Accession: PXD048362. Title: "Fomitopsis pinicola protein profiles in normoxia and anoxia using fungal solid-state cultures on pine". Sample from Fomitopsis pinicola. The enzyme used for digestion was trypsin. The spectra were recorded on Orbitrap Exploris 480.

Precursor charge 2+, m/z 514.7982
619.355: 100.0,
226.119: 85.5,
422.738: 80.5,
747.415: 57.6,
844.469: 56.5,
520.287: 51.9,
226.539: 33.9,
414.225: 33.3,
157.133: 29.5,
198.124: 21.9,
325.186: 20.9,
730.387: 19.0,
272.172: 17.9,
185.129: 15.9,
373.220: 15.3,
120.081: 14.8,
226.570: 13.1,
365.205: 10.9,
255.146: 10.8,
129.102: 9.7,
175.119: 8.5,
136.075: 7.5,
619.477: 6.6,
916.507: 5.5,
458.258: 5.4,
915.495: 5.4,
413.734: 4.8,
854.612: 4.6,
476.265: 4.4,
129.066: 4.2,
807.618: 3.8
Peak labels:
619.355 y5
226.119 int(PQ)
422.738 y7²⁺
747.415 y6
844.469 y7
520.287 y4
414.225 y7-NH3²⁺
157.133 a2
198.124 int(PQ-CO)
325.186 int(PQV)
730.387 y6-NH3
272.172 y2
185.129 b2
373.220 y3
120.081 imm F
365.205 y6-H2O²⁺
255.146 y2-NH3
175.119 y1
458.258 y8²⁺
413.734 y7-H2O²⁺
Likeliest peptide: IAPQVFTPR
Estimated confidence: near certain, 99%
Elemental formula: C48H77N13O12 | Calculated monoisotopic mass: 1027.5815 Da | Bond coverage: 8 of 8 | Protein: Argonaute-like protein (FOMPIDRAFT_1058570, S8FRA0) | Precursor neutral mass: 1027.582 Da | Order not shown by the fragments: none